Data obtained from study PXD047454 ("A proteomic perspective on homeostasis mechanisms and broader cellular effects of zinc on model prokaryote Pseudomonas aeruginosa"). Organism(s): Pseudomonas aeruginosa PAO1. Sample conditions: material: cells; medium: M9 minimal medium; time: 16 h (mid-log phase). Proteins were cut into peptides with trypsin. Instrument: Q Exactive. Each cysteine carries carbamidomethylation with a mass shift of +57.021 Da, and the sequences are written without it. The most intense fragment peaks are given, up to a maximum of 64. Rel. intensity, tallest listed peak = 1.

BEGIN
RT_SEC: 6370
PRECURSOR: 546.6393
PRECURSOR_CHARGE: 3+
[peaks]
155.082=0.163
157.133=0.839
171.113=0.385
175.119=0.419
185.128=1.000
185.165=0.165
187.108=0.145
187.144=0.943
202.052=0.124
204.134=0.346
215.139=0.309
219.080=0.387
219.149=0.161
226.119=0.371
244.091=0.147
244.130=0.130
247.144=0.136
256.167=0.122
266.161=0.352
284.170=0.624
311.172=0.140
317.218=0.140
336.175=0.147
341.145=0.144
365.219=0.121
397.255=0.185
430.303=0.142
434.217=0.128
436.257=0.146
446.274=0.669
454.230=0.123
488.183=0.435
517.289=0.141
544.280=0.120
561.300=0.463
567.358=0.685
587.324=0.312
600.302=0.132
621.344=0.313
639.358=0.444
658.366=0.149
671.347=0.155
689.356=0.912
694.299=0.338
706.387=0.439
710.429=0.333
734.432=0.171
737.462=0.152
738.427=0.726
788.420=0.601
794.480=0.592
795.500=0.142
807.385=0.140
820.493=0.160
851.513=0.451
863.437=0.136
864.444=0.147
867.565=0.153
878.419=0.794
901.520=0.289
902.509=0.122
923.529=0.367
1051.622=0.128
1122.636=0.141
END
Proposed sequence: LAIAM(ox)AQEGGIGIIHK
Posterior probability: 0.99
Formula: C72H124N20O21S
Monoisotopic mass: 1636.8971 Da
Explained intensity: 28%
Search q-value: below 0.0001
Source protein: Inosine-5'-monophosphate dehydrogenase (guaB, Q9HXM5)
Location: 57-72
Species: Pseudomonas aeruginosa
Precursor neutral mass: 1636.896 Da
Order not shown by the fragments: L1-A2, I3-M5, G10-I11, G12-I13, H15-K16
Fragment assignments: 284.170: y2, 397.255: y3, 567.358: y5, 737.462: y7, 794.480: y8, 923.529: y9, 1122.636: y11, 185.128: b2, 587.324: b6, 266.161: y2-H2O, 517.289: y10-H2O++, 157.133: a2, 244.091: int EGG, 256.167: int AIA